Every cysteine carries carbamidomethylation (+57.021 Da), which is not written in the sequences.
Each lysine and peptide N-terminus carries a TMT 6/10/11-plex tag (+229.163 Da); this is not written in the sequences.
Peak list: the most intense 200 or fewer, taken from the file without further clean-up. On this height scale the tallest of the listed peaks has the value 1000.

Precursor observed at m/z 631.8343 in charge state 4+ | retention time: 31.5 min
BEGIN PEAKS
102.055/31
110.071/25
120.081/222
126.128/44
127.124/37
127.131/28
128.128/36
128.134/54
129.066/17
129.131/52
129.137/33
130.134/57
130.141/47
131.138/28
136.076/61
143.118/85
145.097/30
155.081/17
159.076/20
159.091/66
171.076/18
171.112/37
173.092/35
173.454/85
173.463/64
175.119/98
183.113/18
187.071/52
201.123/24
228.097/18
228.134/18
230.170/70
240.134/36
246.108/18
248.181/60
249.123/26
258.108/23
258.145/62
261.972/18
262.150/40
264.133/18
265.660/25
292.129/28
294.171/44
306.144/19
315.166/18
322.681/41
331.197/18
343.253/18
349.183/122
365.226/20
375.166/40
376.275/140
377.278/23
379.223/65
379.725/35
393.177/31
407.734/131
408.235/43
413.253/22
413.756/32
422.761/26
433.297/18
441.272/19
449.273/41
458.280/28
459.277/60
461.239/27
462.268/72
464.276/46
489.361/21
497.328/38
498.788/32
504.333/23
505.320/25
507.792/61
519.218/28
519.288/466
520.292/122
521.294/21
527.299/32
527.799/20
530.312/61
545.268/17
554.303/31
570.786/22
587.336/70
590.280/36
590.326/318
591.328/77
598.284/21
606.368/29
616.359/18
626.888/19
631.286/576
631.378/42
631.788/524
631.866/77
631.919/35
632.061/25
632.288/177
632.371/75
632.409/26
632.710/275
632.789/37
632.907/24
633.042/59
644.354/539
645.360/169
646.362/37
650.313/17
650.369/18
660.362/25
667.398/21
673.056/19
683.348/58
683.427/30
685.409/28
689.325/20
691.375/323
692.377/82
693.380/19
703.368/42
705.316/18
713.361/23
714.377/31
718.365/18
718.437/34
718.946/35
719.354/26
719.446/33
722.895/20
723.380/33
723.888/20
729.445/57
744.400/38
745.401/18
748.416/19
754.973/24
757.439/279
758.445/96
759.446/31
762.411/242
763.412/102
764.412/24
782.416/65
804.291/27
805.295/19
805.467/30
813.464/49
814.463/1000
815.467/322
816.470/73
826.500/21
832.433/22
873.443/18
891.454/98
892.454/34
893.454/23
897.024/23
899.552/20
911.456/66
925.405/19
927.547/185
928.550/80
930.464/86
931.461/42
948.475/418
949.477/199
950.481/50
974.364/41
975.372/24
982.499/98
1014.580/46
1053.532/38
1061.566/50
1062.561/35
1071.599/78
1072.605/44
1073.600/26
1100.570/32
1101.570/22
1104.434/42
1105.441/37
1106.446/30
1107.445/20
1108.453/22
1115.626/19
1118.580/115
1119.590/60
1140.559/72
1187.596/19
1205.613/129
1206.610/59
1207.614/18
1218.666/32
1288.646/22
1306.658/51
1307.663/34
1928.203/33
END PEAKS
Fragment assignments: y1 175.119 | y2 262.150 | y3 349.183 | y4 462.268 | y5 519.288 | y6 590.326 | y7 691.375 | y8 762.411 | y9 891.454 | y10 948.475 | y11 1061.566 | y12 1118.580 | y13 1205.613 | y14 1306.658 | b2 459.277 | b3 530.312 | b4 587.336 | b5 644.354 | b6 757.439 | b7 814.463 | b8 927.547 | b9 1014.580 | b10 1071.599 | b11 1218.666 | y8-18 744.400 | y9-18 873.443 | y10-18 930.464 | y12-18 1100.570 | y13-18 1187.596 | y14-18 1288.646 | y15-18^2 718.365 | a5 616.359 | a6 729.445 | a8 899.552 | int(AG) 129.066 | int(GL-28) 143.118 | int(AT-28) 145.097 | int(AT-18) 155.081 | int(GE-28) 159.076 | int(GL) 171.112 | int(AT) 173.092 | int(IS-18) 183.113 | int(GE) 187.071 | int(IS) 201.123 | int(TSG-18) 228.097 | int(GGL) 228.134 | int(GIS-18) 240.134 | int(TSG) 246.108 | int(FT) 249.123 | int(GEA) 258.108 | int(GIS) 258.145 | int(SGF) 292.129 | int(GFT) 306.144 | int(GISG) 315.166 | int(SGFT) 393.177 | imm(E) 102.055 | imm(F) 120.081 | intact tag 230.170 | tag reporter 126.128 | tag reporter 127.124 | tag reporter 127.131 | tag reporter 128.128 | tag reporter 128.134 | tag reporter 129.131 | tag reporter 129.137 | tag reporter 130.134 | tag reporter 130.141 | tag reporter 131.138 | y5 M+1 520.292 | y5 M+2 521.294 | y6 M+1 591.328 | b5 M+1 645.360 | b5 M+2 646.362 | y7 M+1 692.377 | y7 M+2 693.380 | y8-18 M+1 745.401 | b6 M+1 758.445 | b6 M+2 759.446 | y8 M+1 763.412 | y8 M+2 764.412 | b7 M+1 815.467 | b7 M+2 816.470 | y9 M+1 892.454 | y9 M+2 893.454 | b8 M+1 928.550 | y10-18 M+1 931.461 | y10 M+1 949.477 | y10 M+2 950.481 | y11 M+1 1062.561 | b10 M+1 1072.605 | b10 M+2 1073.600 | y12-18 M+1 1101.570 | y12 M+1 1119.590 | y13 M+1 1206.610 | y13 M+2 1207.614 | y14 M+1 1307.663
Possible peptides:
1. TQAGGLGISGFTSGLGEATAGLSSR (confident, 99%)
Modifications: only the fixed ones; Mass error: -2.0 ppm; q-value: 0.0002; Organism: Homo sapiens; Order taken from the database: T1-Q2

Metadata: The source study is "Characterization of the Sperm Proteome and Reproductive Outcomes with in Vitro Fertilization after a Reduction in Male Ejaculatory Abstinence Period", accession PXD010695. The sample was taken from Homo sapiens. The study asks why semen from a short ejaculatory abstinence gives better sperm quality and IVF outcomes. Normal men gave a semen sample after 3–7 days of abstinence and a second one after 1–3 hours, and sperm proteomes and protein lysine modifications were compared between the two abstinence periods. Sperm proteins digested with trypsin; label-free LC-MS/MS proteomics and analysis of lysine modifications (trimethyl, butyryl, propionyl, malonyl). The proteins were cleaved with trypsin. Instrument: Orbitrap Fusion; fragmentation: HCD.